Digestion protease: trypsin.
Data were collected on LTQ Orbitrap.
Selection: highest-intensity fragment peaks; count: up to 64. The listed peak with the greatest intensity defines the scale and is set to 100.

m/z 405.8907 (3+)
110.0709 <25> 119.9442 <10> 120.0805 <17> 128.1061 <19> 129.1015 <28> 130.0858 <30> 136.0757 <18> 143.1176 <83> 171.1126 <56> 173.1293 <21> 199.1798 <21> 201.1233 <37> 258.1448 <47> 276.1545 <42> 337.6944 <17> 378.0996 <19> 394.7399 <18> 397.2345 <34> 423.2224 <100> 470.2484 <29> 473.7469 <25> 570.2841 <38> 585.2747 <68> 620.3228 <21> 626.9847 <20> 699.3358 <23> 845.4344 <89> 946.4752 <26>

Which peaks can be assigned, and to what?
y2+ +EK 276.15
y5+ +KTD 620.32
y7+ +PQ 845.43
y7++ 423.22
y8+ +T 946.48
y8++ 473.75
b2+ +VA 171.11
y1-H2O+ 129.10
y1-NH3+ 130.09
y2-H2O+ 258.14
a2+ 143.12
internal-VT-CO 173.13
internal-VT 201.12
internal-PQKTD 570.28

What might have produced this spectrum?
  VAVTPQKTDEK | 99%

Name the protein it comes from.
Histone deacetylase HDT1 (HDT1, Q9FVE6), residues 191 to 201; it is shared, with other genes numbering 4.